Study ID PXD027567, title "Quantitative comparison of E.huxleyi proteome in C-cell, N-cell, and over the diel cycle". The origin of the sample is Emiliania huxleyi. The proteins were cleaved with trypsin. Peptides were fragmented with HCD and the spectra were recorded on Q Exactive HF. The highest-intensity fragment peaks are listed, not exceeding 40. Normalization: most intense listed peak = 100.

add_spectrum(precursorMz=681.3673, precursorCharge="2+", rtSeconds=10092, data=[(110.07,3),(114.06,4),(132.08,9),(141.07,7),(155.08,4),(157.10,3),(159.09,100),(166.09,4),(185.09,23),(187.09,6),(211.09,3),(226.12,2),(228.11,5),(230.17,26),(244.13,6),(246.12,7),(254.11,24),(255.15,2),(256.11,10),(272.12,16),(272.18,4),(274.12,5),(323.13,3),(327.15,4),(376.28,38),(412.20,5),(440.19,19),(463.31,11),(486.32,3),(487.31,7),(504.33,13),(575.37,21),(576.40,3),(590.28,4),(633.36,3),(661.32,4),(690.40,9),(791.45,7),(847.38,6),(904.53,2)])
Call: (ac)-AASWLTDAQK(tmt), 99%
Mods: acetylation on the N-terminus and a TMT 6/10/11-plex tag on K10
Mass error: +0.8 ppm
Species: Emiliania huxleyi
Measured neutral mass: 1360.720 Da
Order not fixed by the main ion series: none
Ions assigned: 159.09 [imm(W)]; 376.28 [y1]; 230.17 [cleaved tag]; 254.11 [b3-H2O]; 185.09 [b2]; 575.37 [y3]; 440.19 [b4-H2O]; 272.12 [b3]; 504.33 [y2]; 256.11 [int SW-H2O]; 690.40 [y4]; 791.45 [y5]; 487.31 [y2-NH3]; 246.12 [int SW-CO]; 244.13 [a3]; 274.12 [int SW]; 114.06 [b1]; 486.32 [y2-H2O]; 157.10 [a2]; 904.53 [y6]